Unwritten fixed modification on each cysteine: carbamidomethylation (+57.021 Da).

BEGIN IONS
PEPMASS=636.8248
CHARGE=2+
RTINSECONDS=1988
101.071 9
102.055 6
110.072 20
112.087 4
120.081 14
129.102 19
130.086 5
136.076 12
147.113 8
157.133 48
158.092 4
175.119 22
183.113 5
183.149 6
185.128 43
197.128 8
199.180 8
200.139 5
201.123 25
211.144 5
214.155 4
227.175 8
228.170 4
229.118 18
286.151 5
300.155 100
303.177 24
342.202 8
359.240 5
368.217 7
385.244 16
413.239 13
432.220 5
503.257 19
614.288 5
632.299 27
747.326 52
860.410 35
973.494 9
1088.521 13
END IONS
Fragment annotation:
101.071	immonium Q
102.055	immonium E
112.087	immonium R-NH3
157.133	a2
158.092	y1-NH3
175.119	y1
185.128	b2
199.180	internal-LL-CO
201.123	internal-DL-CO
227.175	internal-LL
229.118	internal-DL
286.151	y2-NH3
300.155	b3
303.177	y2
342.202	internal-DLL
385.244	a4
413.239	b4
432.220	y3
503.257	y4
614.288	y5-H2O
632.299	y5
747.326	y6
860.410	y7
973.494	y8
1088.521	y9
Proposed peptide: LADLLDEAEQR, 99%
PTMs: none | Formula: C53H89N15O21 | Theoretical neutral mass: 1271.6357 Da | Error: -0.5 ppm | Bond coverage: 9 of 10 | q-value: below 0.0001 | Species: Aliivibrio salmonicida | Neutral mass: 1271.635 Da | Order not fixed by the main ion series: L1-A2

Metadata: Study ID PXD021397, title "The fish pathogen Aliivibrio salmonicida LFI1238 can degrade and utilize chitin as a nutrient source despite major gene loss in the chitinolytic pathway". Sample species: Aliivibrio salmonicida LFI1238. Sample details: strain: LFI1238; medium: minimal medium with 1% beta-chitin as sole carbon source; time: mid-exponential phase. Peptides were generated by digestion with trypsin. Recorded with HCD fragmentation (instrument: Q Exactive).